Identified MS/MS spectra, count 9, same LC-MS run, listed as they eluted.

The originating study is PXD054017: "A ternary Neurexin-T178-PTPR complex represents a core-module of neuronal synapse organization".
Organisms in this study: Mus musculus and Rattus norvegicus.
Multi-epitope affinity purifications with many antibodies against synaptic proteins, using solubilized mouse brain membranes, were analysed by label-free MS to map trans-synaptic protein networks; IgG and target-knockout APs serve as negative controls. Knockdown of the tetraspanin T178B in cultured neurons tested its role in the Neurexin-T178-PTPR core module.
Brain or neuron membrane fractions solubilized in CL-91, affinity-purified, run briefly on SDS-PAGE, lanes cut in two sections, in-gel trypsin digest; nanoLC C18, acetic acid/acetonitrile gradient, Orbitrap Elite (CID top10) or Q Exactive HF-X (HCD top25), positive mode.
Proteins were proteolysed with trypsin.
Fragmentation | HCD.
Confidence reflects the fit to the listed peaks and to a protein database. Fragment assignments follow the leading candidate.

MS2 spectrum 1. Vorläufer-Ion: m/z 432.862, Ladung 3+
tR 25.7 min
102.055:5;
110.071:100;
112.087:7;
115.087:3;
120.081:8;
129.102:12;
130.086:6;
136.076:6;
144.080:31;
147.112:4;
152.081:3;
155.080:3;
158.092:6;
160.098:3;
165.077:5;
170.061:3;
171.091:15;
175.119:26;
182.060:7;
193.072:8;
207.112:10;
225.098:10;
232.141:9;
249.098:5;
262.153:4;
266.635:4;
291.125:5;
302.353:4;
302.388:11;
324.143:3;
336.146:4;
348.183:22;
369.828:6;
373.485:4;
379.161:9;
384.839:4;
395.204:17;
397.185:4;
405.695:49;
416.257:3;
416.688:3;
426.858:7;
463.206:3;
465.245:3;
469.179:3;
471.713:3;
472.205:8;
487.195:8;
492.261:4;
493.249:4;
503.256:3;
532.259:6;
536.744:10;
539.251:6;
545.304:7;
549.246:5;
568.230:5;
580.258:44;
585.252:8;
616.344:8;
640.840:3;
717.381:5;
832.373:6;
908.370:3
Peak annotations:
175.119 → y1 +R
262.153 → y2 +S
539.251 → y4 +YN
348.183 → y5(2+) +R
405.695 → y6(2+) +D
463.206 → y7(2+) +D
536.744 → y8(2+) +F
580.258 → y9(2+) +S
225.098 → b2 +HS
487.195 → b4 +FD
158.092 → y1-17
397.185 → y6-17(2+)
908.370 → y7-17
469.179 → b4-18
426.858 → precursor-18(3+)
549.246 → int(DRYN)
110.071 → imm H
112.087 → imm R-17
120.081 → imm F
136.076 → imm Y
Candidates:
1) HSFDDRYNSR, confident
Matched intensity: 54%; Backbone bonds with an ion: 8 of 9

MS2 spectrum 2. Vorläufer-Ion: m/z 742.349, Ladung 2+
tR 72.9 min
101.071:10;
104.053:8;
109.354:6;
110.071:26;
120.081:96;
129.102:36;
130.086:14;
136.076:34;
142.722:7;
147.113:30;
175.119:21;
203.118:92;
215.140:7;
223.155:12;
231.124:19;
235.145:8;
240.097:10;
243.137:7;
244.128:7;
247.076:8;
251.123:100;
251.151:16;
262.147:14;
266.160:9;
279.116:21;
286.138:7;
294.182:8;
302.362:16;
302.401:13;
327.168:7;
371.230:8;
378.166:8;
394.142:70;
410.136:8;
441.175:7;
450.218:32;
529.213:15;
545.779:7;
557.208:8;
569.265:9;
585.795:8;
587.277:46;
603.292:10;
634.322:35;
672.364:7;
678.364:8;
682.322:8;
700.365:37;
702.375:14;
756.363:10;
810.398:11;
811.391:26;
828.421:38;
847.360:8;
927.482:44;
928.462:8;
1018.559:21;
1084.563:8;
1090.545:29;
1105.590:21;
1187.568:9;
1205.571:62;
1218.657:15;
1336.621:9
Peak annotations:
147.113 → y1 +K
450.218 → y4 +STD
587.277 → y5 +H
700.365 → y6 +L
828.421 → y7 +Q
927.482 → y8 +V
1090.545 → y9 +Y
545.779 → y9(2+)
1205.571 → y10 +D
603.292 → y10(2+)
1336.621 → y11 +M
279.116 → b2 +FM
394.142 → b3 +D
557.208 → b4 +Y
129.102 → y1-18
130.086 → y1-17
244.128 → y2-18
569.265 → y5-18
811.391 → y7-17
1187.568 → y10-18
251.123 → a2
529.213 → a4
223.155 → int(LH-28)
247.076 → int(MD)
251.151 → int(LH)
378.166 → int(DYV)
410.136 → int(MDY)
441.175 → int(HSTD)
101.071 → imm Q
104.053 → imm M
110.071 → imm H
120.081 → imm F
136.076 → imm Y
Candidates:
1) FMDYVQLHSTDK, confident
Matched intensity: 67%; Backbone bonds with an ion: 9 of 11

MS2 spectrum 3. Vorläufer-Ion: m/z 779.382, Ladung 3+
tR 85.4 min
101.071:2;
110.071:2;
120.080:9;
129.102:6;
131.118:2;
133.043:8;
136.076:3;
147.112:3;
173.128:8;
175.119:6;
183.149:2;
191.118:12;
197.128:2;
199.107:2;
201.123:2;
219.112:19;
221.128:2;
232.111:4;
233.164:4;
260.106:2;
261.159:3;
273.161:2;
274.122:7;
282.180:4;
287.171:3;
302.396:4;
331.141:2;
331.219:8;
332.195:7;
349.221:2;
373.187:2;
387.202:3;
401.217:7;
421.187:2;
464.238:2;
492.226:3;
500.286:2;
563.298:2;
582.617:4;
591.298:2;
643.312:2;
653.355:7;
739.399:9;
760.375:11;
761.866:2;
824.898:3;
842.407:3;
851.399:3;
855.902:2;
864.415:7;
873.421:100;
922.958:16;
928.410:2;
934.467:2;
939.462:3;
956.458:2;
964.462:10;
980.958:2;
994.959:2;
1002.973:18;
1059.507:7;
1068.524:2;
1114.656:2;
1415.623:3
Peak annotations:
175.119 → y1 +R
331.219 → y2 +R
760.375 → y14(2+)
824.898 → y15(2+) +E
873.421 → y16(2+) +P
922.958 → y17(2+) +V
1002.973 → y18(2+) +C[Carbamidomethyl]
1059.507 → y19(2+) +L
219.112 → b2 +AF
332.195 → b3 +L
492.226 → b4 +C[Carbamidomethyl]
591.298 → b5 +V
842.407 → y7-17
956.458 → y8-17
864.415 → y16-18(2+)
191.118 → a2
464.238 → a4
563.298 → a5
197.128 → int(VP)
199.107 → int(PT)
232.111 → int(C[Carbamidomethyl]V-28)
233.164 → int(FL-28)
260.106 → int(C[Carbamidomethyl]V)
261.159 → int(FL)
274.122 → int(LC[Carbamidomethyl])
373.187 → int(LC[Carbamidomethyl]V)
421.187 → int(FLC[Carbamidomethyl])
101.071 → imm Q
120.080 → imm F
133.043 → imm C(cam)
Candidates:
1) AFLC[Carbamidomethyl]VPEGTSSTLNPTQSDRR, fairly confident
Matched intensity: 71%; Backbone bonds with an ion: 8 of 20

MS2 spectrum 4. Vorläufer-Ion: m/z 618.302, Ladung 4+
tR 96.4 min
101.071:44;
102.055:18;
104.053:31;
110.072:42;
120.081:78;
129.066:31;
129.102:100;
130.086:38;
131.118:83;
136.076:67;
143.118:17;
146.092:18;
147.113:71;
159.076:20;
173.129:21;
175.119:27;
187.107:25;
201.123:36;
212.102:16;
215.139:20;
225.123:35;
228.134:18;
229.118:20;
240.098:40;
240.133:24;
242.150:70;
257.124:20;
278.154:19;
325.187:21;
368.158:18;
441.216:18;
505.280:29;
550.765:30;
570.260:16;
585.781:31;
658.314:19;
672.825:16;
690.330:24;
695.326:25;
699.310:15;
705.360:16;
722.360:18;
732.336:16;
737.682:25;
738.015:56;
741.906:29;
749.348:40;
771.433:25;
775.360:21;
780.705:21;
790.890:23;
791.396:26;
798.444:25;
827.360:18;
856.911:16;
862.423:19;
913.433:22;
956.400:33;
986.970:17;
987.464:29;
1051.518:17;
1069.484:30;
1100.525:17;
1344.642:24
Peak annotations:
147.113 → y1 +K
278.154 → y2 +M
441.216 → y3 +Y
570.260 → y4 +E
699.310 → y5 +E
827.360 → y6 +Q
956.400 → y7 +E
1069.484 → y8 +L
1344.642 → y10 +FK
672.825 → y10(2+)
722.360 → y11(2+) +V
790.890 → y12(2+) +H
913.433 → y14(2+) +NM
986.970 → y15(2+) +F
658.314 → y15(3+)
242.150 → b2 +LQ
775.360 → b18(3+)
129.102 → y1-18
130.086 → y1-17
225.123 → b2-17
257.124 → int(QQ)
101.071 → imm Q
102.055 → imm E
104.053 → imm M
110.072 → imm H
120.081 → imm F
136.076 → imm Y
791.396 → y12(2+) M+1
987.464 → y15(2+) M+1
Candidates:
1) LQQQFNMHVFKLEQEEYMK, confident
Matched intensity: 52%; Backbone bonds with an ion: 14 of 18

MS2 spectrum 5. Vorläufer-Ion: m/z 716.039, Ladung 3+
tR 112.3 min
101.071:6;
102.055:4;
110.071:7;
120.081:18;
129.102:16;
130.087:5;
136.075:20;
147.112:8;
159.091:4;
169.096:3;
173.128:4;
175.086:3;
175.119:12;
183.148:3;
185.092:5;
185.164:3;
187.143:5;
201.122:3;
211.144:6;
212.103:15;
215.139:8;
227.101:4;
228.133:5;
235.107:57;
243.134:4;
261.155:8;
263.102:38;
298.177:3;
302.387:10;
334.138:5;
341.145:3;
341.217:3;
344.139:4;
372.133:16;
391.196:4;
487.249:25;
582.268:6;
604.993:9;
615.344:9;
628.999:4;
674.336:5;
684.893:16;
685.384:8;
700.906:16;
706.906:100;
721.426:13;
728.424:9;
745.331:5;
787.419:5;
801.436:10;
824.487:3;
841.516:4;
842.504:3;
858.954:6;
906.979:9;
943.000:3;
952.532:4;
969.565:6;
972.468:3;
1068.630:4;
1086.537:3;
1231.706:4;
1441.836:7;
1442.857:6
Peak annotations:
147.112 → y1 +K
261.155 → y2 +N
487.249 → y4 +PE
615.344 → y5 +K
728.424 → y6 +L
841.516 → y7 +I
969.565 → y8 +Q
1068.630 → y9 +V
1231.706 → y10 +Y
1441.836 → y12 +PL
721.426 → y12(2+)
801.436 → y13(2+) +C[Carbamidomethyl]
906.979 → y15(2+) +PN
604.993 → y15(3+)
263.102 → b2 +DF
334.138 → b3 +A
129.102 → y1-18
130.087 → y1-17
824.487 → y7-17
952.532 → y8-17
235.107 → a2
169.096 → int(AP)
183.148 → int(PL-28)
211.144 → int(PL)
212.103 → int(PN)
227.101 → int(PE)
228.133 → int(VQ)
341.145 → int(PEN)
341.217 → int(VQI)
372.133 → int(PNC[Carbamidomethyl])
391.196 → int(YVQ)
582.268 → int(PNC[Carbamidomethyl]PL)
745.331 → int(PNC[Carbamidomethyl]PLY)
101.071 → imm Q
102.055 → imm E
120.081 → imm F
136.075 → imm Y
1442.857 → y12 M+1
Candidates:
1) DFAPNC[Carbamidomethyl]PLYVQILKPENK, confident
Matched intensity: 60%; Backbone bonds with an ion: 13 of 17

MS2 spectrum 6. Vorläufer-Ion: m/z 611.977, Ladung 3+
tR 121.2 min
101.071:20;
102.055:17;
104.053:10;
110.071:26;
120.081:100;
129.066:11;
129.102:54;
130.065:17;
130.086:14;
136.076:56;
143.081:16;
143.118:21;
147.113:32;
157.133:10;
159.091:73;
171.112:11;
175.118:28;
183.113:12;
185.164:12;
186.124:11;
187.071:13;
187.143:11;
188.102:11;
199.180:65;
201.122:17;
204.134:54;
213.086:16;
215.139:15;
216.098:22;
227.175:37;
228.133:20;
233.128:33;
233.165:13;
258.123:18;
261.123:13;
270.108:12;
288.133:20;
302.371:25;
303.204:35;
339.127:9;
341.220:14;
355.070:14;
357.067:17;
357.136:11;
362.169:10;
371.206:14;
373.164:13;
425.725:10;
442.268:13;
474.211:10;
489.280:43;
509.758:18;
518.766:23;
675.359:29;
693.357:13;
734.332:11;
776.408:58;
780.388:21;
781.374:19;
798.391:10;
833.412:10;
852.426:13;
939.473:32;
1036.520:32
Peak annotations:
147.113 → y1 +K
204.134 → y2 +G
303.204 → y3 +V
489.280 → y4 +W
675.359 → y5 +W
776.408 → y6 +T
939.473 → y7 +Y
1036.520 → y8 +P
518.766 → y8(2+)
227.175 → b2 +LL
341.220 → b3 +N
442.268 → b4 +T
798.391 → b8
129.102 → y1-18
130.086 → y1-17
186.124 → y2-18
509.758 → y8-18(2+)
693.357 → b7-18
780.388 → b8-18
781.374 → b8-17
199.180 → a2
188.102 → int(NT-28)
213.086 → int(PD)
216.098 → int(NT)
228.133 → int(LN)
233.128 → int(PY-28)
261.123 → int(PY)
270.108 → int(PDG)
288.133 → int(TW)
357.136 → int(PDGS)
362.169 → int(PYT)
373.164 → int(WW)
474.211 → int(TWW)
734.332 → int(PYTWW)
136.076 → imm Y
159.091 → imm W
Candidates:
1) LLNTPDGSPYTWWVGK, confident
Matched intensity: 65%; Backbone bonds with an ion: 11 of 15

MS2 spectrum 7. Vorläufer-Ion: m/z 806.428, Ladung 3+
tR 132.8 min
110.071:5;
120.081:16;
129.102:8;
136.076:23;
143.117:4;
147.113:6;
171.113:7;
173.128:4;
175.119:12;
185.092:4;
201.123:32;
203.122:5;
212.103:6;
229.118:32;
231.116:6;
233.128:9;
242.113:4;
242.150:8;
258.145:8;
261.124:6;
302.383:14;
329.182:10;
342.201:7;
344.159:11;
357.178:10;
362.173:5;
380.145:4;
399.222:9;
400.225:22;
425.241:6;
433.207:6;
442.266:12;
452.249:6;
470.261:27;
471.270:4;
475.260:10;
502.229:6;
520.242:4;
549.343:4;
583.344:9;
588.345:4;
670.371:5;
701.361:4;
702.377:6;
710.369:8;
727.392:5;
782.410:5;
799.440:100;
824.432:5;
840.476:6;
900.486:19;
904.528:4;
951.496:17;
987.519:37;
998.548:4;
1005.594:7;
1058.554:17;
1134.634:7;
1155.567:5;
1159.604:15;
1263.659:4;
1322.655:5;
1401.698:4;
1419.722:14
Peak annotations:
175.119 → y1 +R
475.260 → y4 +NSV
588.345 → y5 +I
799.440 → y7 +PN
400.225 → y7(2+)
900.486 → y8 +T
987.519 → y9 +S
1058.554 → y10 +A
1159.604 → y11 +T
1322.655 → y12 +Y
1419.722 → y13 +P
710.369 → y13(2+)
229.118 → b2 +DL
342.201 → b3 +L
399.222 → b4 +G
470.261 → b5 +A
583.344 → b6 +I
670.371 → b7 +S
727.392 → b8 +G
840.476 → b9 +I
998.548 → b11 +AS
782.410 → y7-17
1401.698 → y13-18
701.361 → y13-18(2+)
452.249 → b5-18
201.123 → a2
442.266 → a5
143.117 → int(LG-28)
171.113 → int(LG)
185.092 → int(SP)
212.103 → int(PN)
233.128 → int(PY-28)
242.150 → int(LGA)
258.145 → int(ISG)
261.124 → int(PY)
329.182 → int(GAIS)
344.159 → int(PYT-18)
357.178 → int(ASTP)
362.173 → int(PYT)
433.207 → int(PYTA)
520.242 → int(PYTAS)
136.076 → imm Y
471.270 → b5 M+1
Candidates:
1) DLLGAISGIASPYTASTPNINSVR, confident
Matched intensity: 80%; Backbone bonds with an ion: 18 of 23
Apparently also in the isolation window: ESYVETELIFALAK (2+), giving y1 147.113, b3 380.145, y5 549.343, y9 1005.594, y10 1134.634

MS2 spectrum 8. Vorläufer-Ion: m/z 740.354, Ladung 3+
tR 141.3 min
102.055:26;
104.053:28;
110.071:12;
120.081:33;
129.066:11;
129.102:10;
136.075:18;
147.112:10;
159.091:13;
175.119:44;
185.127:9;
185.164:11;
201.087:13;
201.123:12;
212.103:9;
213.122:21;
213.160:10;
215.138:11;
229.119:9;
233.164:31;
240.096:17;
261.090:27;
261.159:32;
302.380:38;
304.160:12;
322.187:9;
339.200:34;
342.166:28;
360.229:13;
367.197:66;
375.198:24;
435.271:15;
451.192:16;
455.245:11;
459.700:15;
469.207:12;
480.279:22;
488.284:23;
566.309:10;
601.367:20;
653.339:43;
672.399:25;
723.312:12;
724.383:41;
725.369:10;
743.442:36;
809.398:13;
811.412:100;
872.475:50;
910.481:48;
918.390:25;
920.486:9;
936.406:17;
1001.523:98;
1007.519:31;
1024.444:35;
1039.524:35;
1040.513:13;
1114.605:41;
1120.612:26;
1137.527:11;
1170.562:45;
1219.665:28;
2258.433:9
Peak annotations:
175.119 → y1 +R
322.187 → y2 +F
435.271 → y3 +L
566.309 → y4 +M
653.339 → y5 +S
724.383 → y6 +A
811.412 → y7 +S
910.481 → y8 +V
1039.524 → y9 +E
1170.562 → y10 +M
936.406 → b8
240.096 → b2-18
469.207 → b4-18
918.390 → b8-18
102.055 → a1
104.053 → imm M
120.081 → imm F
136.075 → imm Y
1040.513 → y9 M+1
Candidates:
1) EQQTAYNTLMEVSASMLFR, confident
Matched intensity: 36%; Backbone bonds with an ion: 11 of 18

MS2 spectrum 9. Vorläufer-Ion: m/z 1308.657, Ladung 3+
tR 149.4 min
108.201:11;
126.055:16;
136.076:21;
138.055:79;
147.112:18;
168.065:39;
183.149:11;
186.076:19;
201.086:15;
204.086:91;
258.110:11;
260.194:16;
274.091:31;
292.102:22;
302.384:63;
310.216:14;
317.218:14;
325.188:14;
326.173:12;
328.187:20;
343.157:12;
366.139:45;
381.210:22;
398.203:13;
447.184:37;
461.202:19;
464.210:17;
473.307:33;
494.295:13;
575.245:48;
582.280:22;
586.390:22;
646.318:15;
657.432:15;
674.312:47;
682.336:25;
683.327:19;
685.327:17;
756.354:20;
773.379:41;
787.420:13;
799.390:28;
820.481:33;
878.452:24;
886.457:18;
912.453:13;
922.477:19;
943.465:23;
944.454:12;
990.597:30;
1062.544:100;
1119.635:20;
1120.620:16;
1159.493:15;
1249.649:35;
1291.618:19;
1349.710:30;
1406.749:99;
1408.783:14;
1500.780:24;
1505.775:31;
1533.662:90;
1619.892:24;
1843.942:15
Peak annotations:
147.112 → y1 +K
260.194 → y2 +L
473.307 → y4 +NV
586.390 → y5 +L
657.432 → y6 +A
820.481 → y7 +Y
990.597 → y9 +GL
1119.635 → y10 +E
1349.710 → y12 +TE
1406.749 → y13 +G
799.390 → b7
1159.493 → b10 +DMN
1533.662 → b13 +C[Carbamidomethyl]TL
343.157 → int(DQV)
447.184 → int(PFSD)
575.245 → int(PFSDQ)
674.312 → int(PFSDQV)
136.076 → imm Y
1120.620 → y10 M+1
Candidates:
1) LEGDDRLDMNC[Carbamidomethyl]TLPFSDQVVLVGTEEGLYALNVLK, fairly confident
Matched intensity: 35%; Backbone bonds with an ion: 13 of 34